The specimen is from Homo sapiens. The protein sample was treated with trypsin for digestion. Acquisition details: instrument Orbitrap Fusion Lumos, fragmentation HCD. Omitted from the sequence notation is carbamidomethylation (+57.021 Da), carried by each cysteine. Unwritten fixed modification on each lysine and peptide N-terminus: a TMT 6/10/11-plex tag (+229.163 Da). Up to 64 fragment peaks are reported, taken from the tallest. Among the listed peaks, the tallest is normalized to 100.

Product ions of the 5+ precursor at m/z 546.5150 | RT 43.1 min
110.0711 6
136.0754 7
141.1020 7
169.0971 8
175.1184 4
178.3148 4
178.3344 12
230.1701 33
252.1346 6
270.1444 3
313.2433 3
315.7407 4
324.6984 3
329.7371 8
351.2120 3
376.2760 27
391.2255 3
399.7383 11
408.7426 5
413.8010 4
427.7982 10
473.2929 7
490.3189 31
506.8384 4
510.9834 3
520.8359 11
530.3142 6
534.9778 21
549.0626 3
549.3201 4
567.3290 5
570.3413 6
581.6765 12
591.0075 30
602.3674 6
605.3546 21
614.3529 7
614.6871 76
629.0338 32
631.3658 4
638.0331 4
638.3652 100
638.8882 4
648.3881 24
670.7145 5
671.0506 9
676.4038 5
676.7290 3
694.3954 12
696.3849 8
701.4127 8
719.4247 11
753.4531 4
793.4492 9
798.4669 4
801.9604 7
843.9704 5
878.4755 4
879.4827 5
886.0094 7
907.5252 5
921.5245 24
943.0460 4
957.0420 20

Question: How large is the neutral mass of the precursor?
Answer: 2727.539 Da = 5 × (m/z − 1.00728).

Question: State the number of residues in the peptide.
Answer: The peptide has 20 residues.

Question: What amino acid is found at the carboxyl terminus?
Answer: It is lysine (K).

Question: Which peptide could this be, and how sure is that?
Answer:
#1 AKPVWYAGRDPAAAPATGNK (99%)

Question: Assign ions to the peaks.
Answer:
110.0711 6 ?
136.0754 7 imm Y
141.1020 7 int. PA-CO
169.0971 8 int. PA
175.1184 4 ?
178.3148 4 ?
178.3344 12 ?
230.1701 33 cleaved tag
252.1346 6 int. PAT-H2O
270.1444 3 int. PAT
313.2433 3 ?
315.7407 4 ?
324.6984 3 y4²⁺
329.7371 8 b2²⁺
351.2120 3 y5-H2O²⁺
376.2760 27 y1
391.2255 3 ?
399.7383 11 y6-H2O²⁺
408.7426 5 y6²⁺
413.8010 4 ?
427.7982 10 b4²⁺
473.2929 7 y2-NH3
490.3189 31 y2
506.8384 4 ?
510.9834 3 ?
520.8359 11 b5²⁺
530.3142 6 y3-NH3
534.9778 21 b10³⁺
549.0626 3 ?
549.3201 4 ?
567.3290 5 b11³⁺
570.3413 6 ?
581.6765 12 ?
591.0075 30 b12³⁺
602.3674 6 b6²⁺
605.3546 21 ?
614.3529 7 ?
614.6871 76 b13³⁺
629.0338 32 ?
631.3658 4 y4-NH3
638.0331 4 ?
638.3652 100 b14³⁺
638.8882 4 ?
648.3881 24 y4
670.7145 5 b15³⁺
671.0506 9 b15³⁺ 13C
676.4038 5 ?
676.7290 3 ?
694.3954 12 b16³⁺
696.3849 8 ?
701.4127 8 y5-H2O
719.4247 11 y5
753.4531 4 ?
793.4492 9 b10-NH3²⁺
798.4669 4 y6-H2O
801.9604 7 b10²⁺
843.9704 5 ?
878.4755 4 ?
879.4827 5 ?
886.0094 7 b12²⁺
907.5252 5 ?
921.5245 24 b13²⁺
943.0460 4 ?
957.0420 20 b14²⁺

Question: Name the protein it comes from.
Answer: 2-oxoglutarate dehydrogenase complex component E1 (OGDH, Q02218), residues 980 to 999.

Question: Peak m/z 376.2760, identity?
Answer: For m/z 376.2760, the assignment is y1: the last residue (K), charge 1+.